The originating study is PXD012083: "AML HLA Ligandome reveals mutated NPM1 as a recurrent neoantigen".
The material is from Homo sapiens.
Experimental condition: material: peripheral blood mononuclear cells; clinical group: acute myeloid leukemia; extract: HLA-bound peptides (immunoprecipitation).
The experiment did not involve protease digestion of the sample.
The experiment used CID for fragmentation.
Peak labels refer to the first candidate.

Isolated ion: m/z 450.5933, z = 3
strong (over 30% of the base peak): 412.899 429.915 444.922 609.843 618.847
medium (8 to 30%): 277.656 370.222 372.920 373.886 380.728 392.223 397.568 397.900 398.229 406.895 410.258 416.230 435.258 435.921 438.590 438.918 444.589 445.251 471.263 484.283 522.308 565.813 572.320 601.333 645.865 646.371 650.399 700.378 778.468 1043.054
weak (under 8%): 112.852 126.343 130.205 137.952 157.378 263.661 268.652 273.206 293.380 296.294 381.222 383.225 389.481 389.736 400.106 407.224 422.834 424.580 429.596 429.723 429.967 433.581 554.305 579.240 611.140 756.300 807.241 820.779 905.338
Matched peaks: 277.656 -> b5-H2O++, 370.222 -> b3, 381.222 -> y6-NH3++, 389.736 -> y6++, 444.589 -> prec-H2O+++, 444.922 -> prec-NH3+++, 484.283 -> b8-NH3++, 522.308 -> y4, 554.305 -> b5-H2O, 565.813 -> b9-NH3++, 572.320 -> b5, 601.333 -> b10-NH3++, 609.843 -> b10++, 650.399 -> y5, 700.378 -> b6, 778.468 -> y6
Call: RVNTTQKRYAI
Match probability: 0.99
PTMs: none | Molecular formula: C58H100N20O17 | Explained intensity: 27% | Cleavages seen: 5 of 10 | Species: Homo sapiens | Observed mass: 1348.758 Da | Order taken from the database: R1-N3, R8-A10